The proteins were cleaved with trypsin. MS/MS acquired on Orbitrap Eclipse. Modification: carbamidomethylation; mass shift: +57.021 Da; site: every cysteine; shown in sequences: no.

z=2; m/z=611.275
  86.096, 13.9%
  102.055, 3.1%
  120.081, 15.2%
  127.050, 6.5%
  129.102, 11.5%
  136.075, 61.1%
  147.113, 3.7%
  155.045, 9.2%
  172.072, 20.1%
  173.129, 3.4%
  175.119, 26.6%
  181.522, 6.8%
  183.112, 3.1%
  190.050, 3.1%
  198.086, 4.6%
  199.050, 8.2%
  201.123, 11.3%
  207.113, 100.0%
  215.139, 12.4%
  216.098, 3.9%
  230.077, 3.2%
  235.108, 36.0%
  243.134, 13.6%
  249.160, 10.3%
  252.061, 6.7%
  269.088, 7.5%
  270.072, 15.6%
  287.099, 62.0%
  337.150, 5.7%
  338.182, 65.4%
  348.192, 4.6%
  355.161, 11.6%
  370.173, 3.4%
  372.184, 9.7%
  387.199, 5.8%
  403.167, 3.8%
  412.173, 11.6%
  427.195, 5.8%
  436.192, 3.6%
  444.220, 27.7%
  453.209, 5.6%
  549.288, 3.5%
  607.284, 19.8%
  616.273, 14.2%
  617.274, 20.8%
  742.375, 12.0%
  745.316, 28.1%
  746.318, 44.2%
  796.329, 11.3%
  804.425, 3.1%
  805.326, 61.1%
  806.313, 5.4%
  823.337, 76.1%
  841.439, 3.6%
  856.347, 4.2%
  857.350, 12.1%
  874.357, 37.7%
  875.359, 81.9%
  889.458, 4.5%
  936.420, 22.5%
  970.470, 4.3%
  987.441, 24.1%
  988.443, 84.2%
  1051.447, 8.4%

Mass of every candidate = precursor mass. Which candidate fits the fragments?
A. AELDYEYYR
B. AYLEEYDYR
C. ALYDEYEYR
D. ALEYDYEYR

Option: B; peptide: AYLEEYDYR.

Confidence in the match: 99%
Marked peaks:
175.12,y1
338.18,y2
453.21,y3
616.27,y4
745.32,y5
874.36,y6
987.44,y7
235.11,b2
348.19,b3
856.35,y6-H2O
207.11,a2
86.10,imm. L/I
102.06,imm. E
136.08,imm. Y